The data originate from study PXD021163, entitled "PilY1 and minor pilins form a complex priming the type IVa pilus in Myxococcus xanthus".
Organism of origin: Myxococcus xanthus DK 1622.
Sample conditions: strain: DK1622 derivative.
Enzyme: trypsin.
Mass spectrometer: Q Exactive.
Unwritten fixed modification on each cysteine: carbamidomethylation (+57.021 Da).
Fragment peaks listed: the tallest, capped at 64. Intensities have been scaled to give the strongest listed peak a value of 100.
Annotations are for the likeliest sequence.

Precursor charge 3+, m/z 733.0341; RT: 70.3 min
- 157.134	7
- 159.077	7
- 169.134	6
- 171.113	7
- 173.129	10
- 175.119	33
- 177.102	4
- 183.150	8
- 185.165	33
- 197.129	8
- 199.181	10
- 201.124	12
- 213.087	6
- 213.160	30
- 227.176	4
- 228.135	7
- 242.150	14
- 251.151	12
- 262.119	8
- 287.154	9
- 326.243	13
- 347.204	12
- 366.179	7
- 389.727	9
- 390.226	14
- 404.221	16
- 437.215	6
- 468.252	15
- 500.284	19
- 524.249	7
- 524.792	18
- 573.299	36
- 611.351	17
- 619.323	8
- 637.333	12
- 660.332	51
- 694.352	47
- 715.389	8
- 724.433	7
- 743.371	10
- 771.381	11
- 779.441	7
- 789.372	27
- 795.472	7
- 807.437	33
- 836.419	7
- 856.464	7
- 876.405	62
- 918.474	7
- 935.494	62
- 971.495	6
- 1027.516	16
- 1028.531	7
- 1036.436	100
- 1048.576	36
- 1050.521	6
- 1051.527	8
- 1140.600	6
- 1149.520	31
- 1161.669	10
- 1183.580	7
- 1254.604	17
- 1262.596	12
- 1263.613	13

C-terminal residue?
Arginine [R].

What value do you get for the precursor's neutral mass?
2196.080 Da, where the mass equals 3 times (m/z − 1.00728).

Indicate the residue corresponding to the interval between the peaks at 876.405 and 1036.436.
A residue mass of 160.031, that of cysteine (C) with carbamidomethylation, matches the observed gap of 160.031.

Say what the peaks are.
175.119: y1
347.204: y3
573.299: y5
287.154: y5++
660.332: y6
789.372: y7
876.405: y8
1036.436: y9
1149.520: y10
1262.596: y11
251.151: b2
366.179: b3
437.215: b4
524.249: b5
637.333: b6
694.352: b7
807.437: b8
404.221: b8++
935.494: b9
468.252: b9++
1048.576: b10
524.792: b10++
1161.669: b11
743.371: y13-H2O++
619.323: b6-H2O
918.474: b9-NH3
779.441: a8
159.077: AS internal
171.113: LG internal
173.129: SL-CO internal
199.181: LL-CO internal
201.124: SL internal
227.176: LL internal
242.150: LQ internal

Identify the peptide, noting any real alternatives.
LHDASLGLQLLCSESPETAR - 99%